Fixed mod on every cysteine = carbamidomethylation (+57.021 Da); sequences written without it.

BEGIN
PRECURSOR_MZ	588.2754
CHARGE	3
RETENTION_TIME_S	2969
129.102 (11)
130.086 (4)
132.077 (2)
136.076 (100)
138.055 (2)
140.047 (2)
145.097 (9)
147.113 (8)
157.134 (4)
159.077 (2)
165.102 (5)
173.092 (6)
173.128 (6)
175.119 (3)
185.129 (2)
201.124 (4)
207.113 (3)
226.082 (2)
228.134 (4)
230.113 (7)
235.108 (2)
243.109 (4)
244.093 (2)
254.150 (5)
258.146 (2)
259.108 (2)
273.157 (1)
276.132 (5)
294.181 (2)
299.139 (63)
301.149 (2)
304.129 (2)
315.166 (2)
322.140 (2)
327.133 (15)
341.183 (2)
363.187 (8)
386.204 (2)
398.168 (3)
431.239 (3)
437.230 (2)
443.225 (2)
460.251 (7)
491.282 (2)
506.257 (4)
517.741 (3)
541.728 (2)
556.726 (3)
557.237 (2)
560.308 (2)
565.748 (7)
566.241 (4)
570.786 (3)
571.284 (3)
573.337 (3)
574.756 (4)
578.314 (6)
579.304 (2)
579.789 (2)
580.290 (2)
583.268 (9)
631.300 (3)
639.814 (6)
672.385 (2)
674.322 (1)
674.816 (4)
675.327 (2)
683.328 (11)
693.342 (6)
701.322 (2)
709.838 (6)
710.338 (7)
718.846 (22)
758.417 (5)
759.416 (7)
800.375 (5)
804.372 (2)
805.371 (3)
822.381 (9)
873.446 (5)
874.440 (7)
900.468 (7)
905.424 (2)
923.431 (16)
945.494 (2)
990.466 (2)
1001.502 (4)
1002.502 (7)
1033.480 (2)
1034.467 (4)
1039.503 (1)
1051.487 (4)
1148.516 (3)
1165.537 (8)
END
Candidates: {"YYASLNQTEDSKSEK": 0.99}
PTMs: none
Chemical formula: C75H115N19O30
Calculated monoisotopic mass: 1761.8057 Da
Error: -0.8 ppm
Share of listed intensity explained: 72%
Bond coverage: 13 of 14
From protein: C2 domain-containing protein (NEMVEDRAFT_v1g98802, A7RZG6)
Residues: 1257-1271
Measured neutral mass: 1761.804 Da
Residues whose order the peaks leave open: S13-E14
Annotation:
y(1) +K: 147.11
y(3) +SE: 363.19
y(4) +K: 491.28
y(5) +S: 578.31
y(6) +D: 693.34
y(7) +E: 822.38
y(8) +T: 923.43
y(9) +Q: 1051.49
y(10) +N: 1165.54
y(10)++: 583.27
y(11)++ +L: 639.81
y(12)++ +S: 683.33
y(13)++ +A: 718.85
y(14)++ +Y: 800.38
b(2) +YY: 327.13
b(3) +A: 398.17
y(1)-H2O: 129.10
y(1)-NH3: 130.09
y(2)-H2O: 258.15
y(3)-H2O++: 173.09
y(5)-H2O: 560.31
y(6)-H2O: 675.33
y(7)-H2O: 804.37
y(8)-H2O: 905.42
y(9)-H2O: 1033.48
y(9)-NH3: 1034.47
y(10)-NH3: 1148.52
y(10)-NH3++: 574.76
y(11)-NH3++: 631.30
y(12)-H2O++: 674.32
y(12)-NH3++: 674.82
y(13)-H2O++: 709.84
y(13)-NH3++: 710.34
a(2): 299.14
int(AS): 159.08
int(SL-CO): 173.13
int(SL): 201.12
int(YA-CO): 207.11
int(LN): 228.13
int(QT): 230.11
int(YA): 235.11
int(NQ): 243.11
int(YAS-H2O): 304.13
int(SLN): 315.17
int(YAS): 322.14
int(ASLN): 386.20
int(SLNQ): 443.23
immonium Y: 136.08

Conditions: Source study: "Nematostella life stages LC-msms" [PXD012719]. Organism: Nematostella vectensis. Proteolytic enzyme: trypsin. Mass spectrometer Q Exactive, fragmentation HCD.